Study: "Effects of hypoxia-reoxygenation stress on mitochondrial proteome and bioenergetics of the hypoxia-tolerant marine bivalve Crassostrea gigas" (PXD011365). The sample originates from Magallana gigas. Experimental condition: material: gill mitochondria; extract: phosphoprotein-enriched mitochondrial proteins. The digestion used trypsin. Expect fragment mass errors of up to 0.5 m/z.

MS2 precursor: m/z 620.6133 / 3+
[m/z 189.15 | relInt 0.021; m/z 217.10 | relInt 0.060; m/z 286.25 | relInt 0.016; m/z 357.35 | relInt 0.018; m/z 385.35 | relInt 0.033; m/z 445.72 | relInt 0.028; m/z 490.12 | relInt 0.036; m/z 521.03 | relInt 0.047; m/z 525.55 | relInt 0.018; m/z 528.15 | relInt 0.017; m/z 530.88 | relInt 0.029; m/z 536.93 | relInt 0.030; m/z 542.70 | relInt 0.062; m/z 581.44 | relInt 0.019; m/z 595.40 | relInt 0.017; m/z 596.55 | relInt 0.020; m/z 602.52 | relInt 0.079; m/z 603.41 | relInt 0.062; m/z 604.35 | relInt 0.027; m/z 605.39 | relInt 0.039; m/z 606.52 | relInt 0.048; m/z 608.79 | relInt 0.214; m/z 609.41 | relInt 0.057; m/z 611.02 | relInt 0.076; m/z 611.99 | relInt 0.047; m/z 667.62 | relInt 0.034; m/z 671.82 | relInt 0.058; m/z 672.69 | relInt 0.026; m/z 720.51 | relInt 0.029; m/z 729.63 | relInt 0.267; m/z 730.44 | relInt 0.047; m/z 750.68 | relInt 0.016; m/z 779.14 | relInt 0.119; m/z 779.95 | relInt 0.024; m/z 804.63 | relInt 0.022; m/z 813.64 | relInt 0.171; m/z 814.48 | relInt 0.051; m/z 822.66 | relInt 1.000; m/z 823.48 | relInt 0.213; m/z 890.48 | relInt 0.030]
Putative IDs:
1. SESVDIDHSPSTDNQTK (90%)
Chemical formula: C74H118N22O34 | Precursor mass error: -0.0 ppm | Matched intensity: 56% | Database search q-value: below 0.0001 | Residues the ladder does not order: S1-E2, I6-S9, P10-T12, D13-K17
Annotated peaks: y5 (605.39) | y8 (890.48) | y8^2 (445.72) | y12^2 (671.82) | y13^2 (729.63) | y14^2 (779.14) | y15^2 (822.66) | b2 (217.10) | y15-H2O^2 (813.64) | a2 (189.15)